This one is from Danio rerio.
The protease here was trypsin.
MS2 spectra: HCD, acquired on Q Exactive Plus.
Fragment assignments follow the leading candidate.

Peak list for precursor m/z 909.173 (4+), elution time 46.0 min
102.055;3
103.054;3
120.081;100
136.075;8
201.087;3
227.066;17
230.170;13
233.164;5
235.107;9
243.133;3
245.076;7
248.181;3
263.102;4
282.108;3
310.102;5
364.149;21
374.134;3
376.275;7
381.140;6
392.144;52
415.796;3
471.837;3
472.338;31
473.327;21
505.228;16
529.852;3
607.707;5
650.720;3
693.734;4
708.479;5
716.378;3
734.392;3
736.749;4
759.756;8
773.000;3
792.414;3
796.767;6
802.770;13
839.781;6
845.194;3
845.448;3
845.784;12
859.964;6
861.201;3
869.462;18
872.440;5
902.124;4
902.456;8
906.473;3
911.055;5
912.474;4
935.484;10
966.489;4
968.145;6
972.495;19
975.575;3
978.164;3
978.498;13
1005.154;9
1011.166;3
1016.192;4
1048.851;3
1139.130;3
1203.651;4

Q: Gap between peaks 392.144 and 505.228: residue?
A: Between the peaks lies a gap of 113.084, matching leucine or isoleucine (L/I), for which the residue mass is 113.084.

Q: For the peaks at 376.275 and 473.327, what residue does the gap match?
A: For a gap of 97.052, the match is proline (P), with residue mass 97.053.

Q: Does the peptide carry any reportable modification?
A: Yes. Modification entry: acetylation on the N-terminus, phosphorylation on S6, phosphorylation on S11, a TMT 6/10/11-plex tag on K18, a TMT 6/10/11-plex tag on K21 and a TMT 6/10/11-plex tag on K23.

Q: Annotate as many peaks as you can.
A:
* 376.275 = y1 +K(+229.16)
* 473.327 = y2 +P
* 415.796 = y3^2 +K(+229.16)
* 472.338 = y4^2 +L
* 529.852 = y5^2 +D
* 708.479 = y6^2 +K(+229.16)
* 773.000 = y7^2 +E
* 911.055 = y9^2 +FE
* 607.707 = y9^3
* 975.575 = y10^2 +E
* 650.720 = y10^3
* 693.734 = y11^3 +E
* 736.749 = y12^3 +E
* 792.414 = y13^3 +S(+79.97)
* 902.124 = y16^3 +AEE
* 245.076 = b2 +(+42.01)-SD
* 392.144 = b3 +F
* 505.228 = b4 +I
* 1139.130 = y13-H3PO4^2
* 1203.651 = y14-H3PO4^2
* 227.066 = b2-H2O
* 374.134 = b3-H2O
* 102.055 = a1
* 364.149 = a3
* 201.087 = internal EA
* 235.107 = internal DF-CO
* 243.133 = internal IE
* 263.102 = internal DF
* 120.081 = Imm-F
* 230.170 = whole tag
* 902.456 = y16^3 M+1

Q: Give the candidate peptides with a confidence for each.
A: (+42.01)-SDFIES(+79.97)EAEES(+79.97)EEEFEEK(+229.16)DLK(+229.16)PK(+229.16) - 0.99